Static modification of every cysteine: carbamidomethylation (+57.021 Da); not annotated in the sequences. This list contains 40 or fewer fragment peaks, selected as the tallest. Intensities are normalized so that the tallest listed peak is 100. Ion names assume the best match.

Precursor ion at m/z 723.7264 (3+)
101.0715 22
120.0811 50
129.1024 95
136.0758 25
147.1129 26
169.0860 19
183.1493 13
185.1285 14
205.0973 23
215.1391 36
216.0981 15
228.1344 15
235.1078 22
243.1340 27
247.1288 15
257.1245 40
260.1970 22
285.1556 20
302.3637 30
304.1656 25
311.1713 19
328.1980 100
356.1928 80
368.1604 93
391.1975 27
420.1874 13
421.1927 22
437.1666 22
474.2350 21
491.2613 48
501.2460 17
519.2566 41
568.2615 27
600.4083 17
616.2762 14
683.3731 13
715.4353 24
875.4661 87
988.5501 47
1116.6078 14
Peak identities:
y1	147.1129
y2	260.1970
y5	600.4083
y6	715.4353
y7	875.4661
y8	988.5501
y9	1116.6078
b2	243.1340
y1-H2O	129.1024
a2	215.1391
imm Q	101.0715
Match: IEKPISQEQQICDLNILK
Match probability: 90%
PTMs: only the fixed ones
Formula: C94H161N25O31S
Monoisotopic mass: 2168.1511 Da
Mass error: +2.9 ppm
Bonds covered: 8 of 17
Organism: Legionella pneumophila
Order not fixed by the main ion series: I1-E2, K3-Q9, L14-I16

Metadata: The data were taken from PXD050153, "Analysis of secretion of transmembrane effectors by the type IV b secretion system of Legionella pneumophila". Material from Legionella pneumophila was analysed. Digestion of the proteins employed trypsin. For these measurements the instrument was Q Exactive and fragmentation was done by HCD.